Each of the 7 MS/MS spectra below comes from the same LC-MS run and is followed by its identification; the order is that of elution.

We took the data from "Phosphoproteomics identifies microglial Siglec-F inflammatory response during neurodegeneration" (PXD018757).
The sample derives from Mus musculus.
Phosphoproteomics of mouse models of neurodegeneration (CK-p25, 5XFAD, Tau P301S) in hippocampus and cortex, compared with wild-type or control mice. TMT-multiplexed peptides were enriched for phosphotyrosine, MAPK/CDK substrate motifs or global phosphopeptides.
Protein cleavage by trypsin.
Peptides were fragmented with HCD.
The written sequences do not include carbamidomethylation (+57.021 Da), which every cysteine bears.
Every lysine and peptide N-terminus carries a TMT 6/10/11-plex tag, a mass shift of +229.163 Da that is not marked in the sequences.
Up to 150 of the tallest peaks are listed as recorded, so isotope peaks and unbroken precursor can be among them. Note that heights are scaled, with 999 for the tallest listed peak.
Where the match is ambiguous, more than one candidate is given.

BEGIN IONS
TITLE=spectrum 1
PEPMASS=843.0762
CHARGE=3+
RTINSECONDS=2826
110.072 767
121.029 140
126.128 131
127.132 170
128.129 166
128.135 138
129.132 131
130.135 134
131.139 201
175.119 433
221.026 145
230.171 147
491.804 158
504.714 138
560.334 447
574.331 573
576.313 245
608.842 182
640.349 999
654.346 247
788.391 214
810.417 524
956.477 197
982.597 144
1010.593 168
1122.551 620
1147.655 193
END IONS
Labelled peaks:
110.072	imm(H)
1122.551	y11-H3PO4
574.331	b9 2+
810.417	precursor-H3PO4 3+
175.119	y1
654.346	b10 2+
576.313	y5
788.391	y7
131.139	tag reporter
956.477	y9
1147.655	b9
127.132	tag reporter
1010.593	b8
128.129	tag reporter
230.171	tag ion
982.597	a8
128.135	tag reporter
130.135	tag reporter
129.132	tag reporter
126.128	tag reporter
Best candidate: AARPVSQAHCPS[Phospho]PAPDNSSLR
Conf.: good

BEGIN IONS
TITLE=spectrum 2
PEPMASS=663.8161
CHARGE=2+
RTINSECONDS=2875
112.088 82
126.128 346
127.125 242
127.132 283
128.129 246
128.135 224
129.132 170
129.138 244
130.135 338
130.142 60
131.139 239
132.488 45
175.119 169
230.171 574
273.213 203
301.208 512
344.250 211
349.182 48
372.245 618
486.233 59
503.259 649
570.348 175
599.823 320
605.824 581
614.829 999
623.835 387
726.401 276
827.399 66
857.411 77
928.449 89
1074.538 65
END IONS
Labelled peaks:
614.829	precursor-H3PO4 2+
503.259	y5
372.245	b2
230.171	tag ion
301.208	b1
126.128	tag reporter
130.135	tag reporter
127.132	tag reporter
726.401	b6-H3PO4
128.129	tag reporter
129.138	tag reporter
127.125	tag reporter
131.139	tag reporter
128.135	tag reporter
344.250	a2
273.213	a1
570.348	b4
129.132	tag reporter
175.119	y1
928.449	y10-H3PO4
112.088	imm(R-NH3)
857.411	y9-H3PO4
130.142	tag reporter
486.233	y5-NH3
349.182	y3
Best candidate: AAPTSS[Phospho]PGSSR
Conf.: good
Alternatives: AAPTS[Phospho]SPGSSR (speculative)

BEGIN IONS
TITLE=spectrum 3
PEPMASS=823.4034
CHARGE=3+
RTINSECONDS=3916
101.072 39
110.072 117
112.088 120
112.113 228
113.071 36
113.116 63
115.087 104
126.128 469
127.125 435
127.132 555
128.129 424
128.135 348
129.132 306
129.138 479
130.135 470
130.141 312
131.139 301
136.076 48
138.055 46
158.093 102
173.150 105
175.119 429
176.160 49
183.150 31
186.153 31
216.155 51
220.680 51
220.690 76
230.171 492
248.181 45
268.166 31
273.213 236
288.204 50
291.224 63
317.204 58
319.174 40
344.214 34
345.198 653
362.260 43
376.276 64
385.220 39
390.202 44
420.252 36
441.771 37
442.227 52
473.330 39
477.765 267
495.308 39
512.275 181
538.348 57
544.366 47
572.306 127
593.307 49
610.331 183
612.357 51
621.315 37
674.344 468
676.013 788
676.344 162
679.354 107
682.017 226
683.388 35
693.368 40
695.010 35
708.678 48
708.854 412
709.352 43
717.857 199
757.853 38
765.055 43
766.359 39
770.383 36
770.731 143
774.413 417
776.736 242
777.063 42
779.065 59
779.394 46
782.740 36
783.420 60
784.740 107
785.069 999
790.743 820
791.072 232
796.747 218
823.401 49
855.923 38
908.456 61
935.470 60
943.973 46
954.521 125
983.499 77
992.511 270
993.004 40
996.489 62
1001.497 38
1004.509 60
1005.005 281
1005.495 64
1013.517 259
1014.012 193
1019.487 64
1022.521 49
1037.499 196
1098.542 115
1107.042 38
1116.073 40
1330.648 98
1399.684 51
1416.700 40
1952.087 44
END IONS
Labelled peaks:
790.743	precursor-H3PO4 3+
345.198	b1
127.132	tag reporter
230.171	tag ion
129.138	tag reporter
130.135	tag reporter
126.128	tag reporter
674.344	y11 2+
127.125	tag reporter
175.119	y1
128.129	tag reporter
708.854	y12-H3PO4 2+
128.135	tag reporter
130.141	tag reporter
129.132	tag reporter
131.139	tag reporter
477.765	b7 2+
1013.517	y18-H3PO4 2+
791.072	precursor-H3PO4 3+ isotope
1037.499	y8
1014.012	y18-H3PO4 2+ isotope
610.331	PLGARD internal
512.275	b8-H3PO4 2+
954.521	b7
112.088	imm(R-NH3)
158.093	y1-NH3
1330.648	y11-NH3
1019.487	y8-H2O
908.456	y7
317.204	a1
612.357	b4
288.204	y2
823.401	precursor 3+
136.076	imm(Y)
709.352	y12-H3PO4 2+ isotope
1416.700	y12-H3PO4
693.368	y5
495.308	PLGAR internal
766.359	y13-H3PO4 2+
385.220	y3-NH3
101.072	imm(Q)
420.252	b6 2+
683.388	b5
268.166	PLG internal
Best candidate: DPLGARDS[Phospho]PGRESQYQNLR
Conf.: firm

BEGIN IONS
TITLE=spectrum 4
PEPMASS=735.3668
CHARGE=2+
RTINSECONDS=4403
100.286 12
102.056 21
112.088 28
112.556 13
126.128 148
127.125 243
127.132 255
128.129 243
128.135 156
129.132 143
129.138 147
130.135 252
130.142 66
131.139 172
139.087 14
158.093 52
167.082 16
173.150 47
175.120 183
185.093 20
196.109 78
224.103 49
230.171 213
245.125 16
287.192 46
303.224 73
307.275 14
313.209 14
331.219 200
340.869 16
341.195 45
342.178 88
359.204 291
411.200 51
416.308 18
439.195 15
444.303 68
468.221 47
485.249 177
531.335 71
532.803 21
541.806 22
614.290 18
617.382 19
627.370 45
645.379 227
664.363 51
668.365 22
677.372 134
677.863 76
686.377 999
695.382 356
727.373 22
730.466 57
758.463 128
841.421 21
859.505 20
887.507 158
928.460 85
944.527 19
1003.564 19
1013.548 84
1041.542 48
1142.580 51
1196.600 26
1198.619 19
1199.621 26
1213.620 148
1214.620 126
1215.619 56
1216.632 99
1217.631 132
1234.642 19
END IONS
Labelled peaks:
686.377	precursor-H3PO4 2+
359.204	y3
127.132	tag reporter
130.135	tag reporter
128.129	tag reporter
127.125	tag reporter
645.379	b4
230.171	tag ion
331.219	b1
175.120	y1
485.249	y5-H3PO4
131.139	tag reporter
887.507	b6
128.135	tag reporter
126.128	tag reporter
129.138	tag reporter
129.132	tag reporter
758.463	b5
342.178	y3-NH3
1013.548	b8-H3PO4
303.224	a1
531.335	b3
444.303	b2
130.142	tag reporter
730.466	a5
158.093	y1-NH3
1041.542	y10-H3PO4
341.195	y3-H2O
627.370	b4-H2O
112.088	imm(R-NH3)
727.373	y7-H3PO4
841.421	y8-H3PO4
102.056	imm(E)
185.093	PS internal
617.382	a4
944.527	b7
614.290	y6-H3PO4
416.308	a2
245.125	y2-NH3
167.082	PS-H2O internal
Best candidate: TISNLEGS[Phospho]PSR
Conf.: firm

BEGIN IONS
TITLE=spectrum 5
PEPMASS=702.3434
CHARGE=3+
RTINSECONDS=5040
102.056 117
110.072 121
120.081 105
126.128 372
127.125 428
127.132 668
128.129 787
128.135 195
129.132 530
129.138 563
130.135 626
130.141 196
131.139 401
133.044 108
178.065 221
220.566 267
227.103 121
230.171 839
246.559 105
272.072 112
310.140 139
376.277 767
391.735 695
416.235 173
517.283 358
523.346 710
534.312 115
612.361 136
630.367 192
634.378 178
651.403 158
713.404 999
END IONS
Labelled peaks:
713.404	b5-H3PO4
230.171	tag ion
128.129	tag reporter
376.277	y1
523.346	y2
127.132	tag reporter
130.135	tag reporter
129.138	tag reporter
129.132	tag reporter
127.125	tag reporter
131.139	tag reporter
126.128	tag reporter
517.283	b3
130.141	tag reporter
128.135	tag reporter
630.367	b4
634.378	y3-NH3
416.235	b2
651.403	y3
612.361	b4-H2O
227.103	PE internal
102.056	imm(E)
133.044	imm(C(cam))
120.081	imm(F)
Best candidate: ADTLT[Phospho]PEECQQFK
Conf.: firm

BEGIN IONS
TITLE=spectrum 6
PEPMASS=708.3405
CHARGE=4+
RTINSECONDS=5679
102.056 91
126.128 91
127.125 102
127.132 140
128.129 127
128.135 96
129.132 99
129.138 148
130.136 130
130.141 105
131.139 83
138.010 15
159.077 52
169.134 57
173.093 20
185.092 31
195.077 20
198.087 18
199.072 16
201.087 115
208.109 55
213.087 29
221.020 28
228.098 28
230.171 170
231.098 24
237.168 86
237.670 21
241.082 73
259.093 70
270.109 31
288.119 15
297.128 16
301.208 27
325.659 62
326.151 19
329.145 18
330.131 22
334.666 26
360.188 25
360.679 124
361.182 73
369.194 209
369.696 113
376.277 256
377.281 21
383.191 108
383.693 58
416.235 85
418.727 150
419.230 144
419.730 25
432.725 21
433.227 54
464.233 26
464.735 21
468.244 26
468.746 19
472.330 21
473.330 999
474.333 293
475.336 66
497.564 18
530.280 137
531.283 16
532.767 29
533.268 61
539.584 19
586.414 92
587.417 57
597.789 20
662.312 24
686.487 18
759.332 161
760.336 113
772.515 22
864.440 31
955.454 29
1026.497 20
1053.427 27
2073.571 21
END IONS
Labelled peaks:
473.330	y2
474.333	y2 isotope
376.277	y1
230.171	tag ion
759.332	b5-H3PO4
129.138	tag reporter
127.132	tag reporter
530.280	b3
130.136	tag reporter
128.129	tag reporter
201.087	AE internal
760.336	b5-H3PO4 isotope
130.141	tag reporter
127.125	tag reporter
129.132	tag reporter
128.135	tag reporter
586.414	y3
102.056	imm(E)
126.128	tag reporter
237.168	y2 2+
416.235	b2
131.139	tag reporter
241.082	EE-H2O internal
259.093	EE internal
475.336	y2 2nd isotope
587.417	y3 isotope
159.077	TG internal
270.109	SAE-H2O internal
213.087	ET-H2O internal
955.454	b7-H3PO4
1053.427	b7
301.208	b1
231.098	ET internal
772.515	y5
330.131	AEE internal
237.670	y2 2+ isotope
377.281	y1 isotope
1026.497	b8-H3PO4
173.093	AE-CO internal
531.283	b3 isotope
288.119	SAE internal
Best candidate: ADNCS[Phospho]PVAEEETTGSAESVLPK via the M+1 peak
Conf.: good

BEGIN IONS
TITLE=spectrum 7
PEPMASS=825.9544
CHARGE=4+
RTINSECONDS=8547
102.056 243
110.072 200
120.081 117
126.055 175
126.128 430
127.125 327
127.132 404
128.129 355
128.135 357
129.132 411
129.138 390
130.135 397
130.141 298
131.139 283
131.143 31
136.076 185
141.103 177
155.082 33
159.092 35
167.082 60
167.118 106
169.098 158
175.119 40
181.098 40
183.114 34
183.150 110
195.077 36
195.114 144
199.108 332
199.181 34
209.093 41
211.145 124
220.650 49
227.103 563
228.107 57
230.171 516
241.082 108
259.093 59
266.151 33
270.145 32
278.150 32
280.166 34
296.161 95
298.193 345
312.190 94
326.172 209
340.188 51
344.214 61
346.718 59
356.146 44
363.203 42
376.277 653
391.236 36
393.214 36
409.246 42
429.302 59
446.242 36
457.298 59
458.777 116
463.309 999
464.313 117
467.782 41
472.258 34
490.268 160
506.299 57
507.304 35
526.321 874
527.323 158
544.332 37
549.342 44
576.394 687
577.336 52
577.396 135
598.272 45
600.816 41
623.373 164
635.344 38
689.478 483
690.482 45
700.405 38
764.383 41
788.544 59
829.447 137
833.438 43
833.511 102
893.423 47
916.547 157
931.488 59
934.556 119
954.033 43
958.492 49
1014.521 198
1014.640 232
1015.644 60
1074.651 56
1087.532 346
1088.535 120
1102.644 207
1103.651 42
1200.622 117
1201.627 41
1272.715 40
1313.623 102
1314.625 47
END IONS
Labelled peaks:
463.309	y2
526.321	b3-H3PO4
576.394	y3
376.277	y1
227.103	EP internal
230.171	tag ion
689.478	y4
126.128	tag reporter
129.132	tag reporter
127.132	tag reporter
130.135	tag reporter
129.138	tag reporter
128.135	tag reporter
128.129	tag reporter
199.108	TP internal
127.125	tag reporter
130.141	tag reporter
131.139	tag reporter
102.056	imm(E)
1014.640	y7
326.172	PEV internal
1102.644	b9-H3PO4
1014.521	b7-H2O
141.103	PA-CO internal
623.373	b4-H3PO4
490.268	PPPPT internal
169.098	PA internal
527.323	b3-H3PO4 isotope
195.114	PP internal
577.396	y3 isotope
211.145	PL internal
934.556	b7-H3PO4
1200.622	b9
464.313	y2 isotope
183.150	PL-CO internal
241.082	EE-H2O internal
167.118	PP-CO internal
833.511	b6-H3PO4
296.161	PPT internal
312.190	PLT internal
344.214	b1
1015.644	y7 isotope
259.093	EE internal
429.302	a2
788.544	y5
931.488	b6
457.298	b2
506.299	PPLTP internal
228.107	EP internal isotope
577.336	PPLTPA internal
340.188	PLE internal
690.482	y4 isotope
598.272	PLEEE internal
356.146	EEP internal
954.033	y15 2+
1103.651	b9-H3PO4 isotope
409.246	PPLT internal
363.203	PAPP internal
209.093	EP-H2O internal
1201.627	b9 isotope
181.098	TP-H2O internal
1272.715	y9
635.344	PPTPLE internal
393.214	PPPT internal
507.304	PPLTP internal isotope
266.151	PAP internal
270.145	TPA internal
278.150	PPT-H2O internal
131.143	tag reporter
Best candidate: NLS[Phospho]PPLTPAPPPPTPLEEEPEVLLSK
Conf.: firm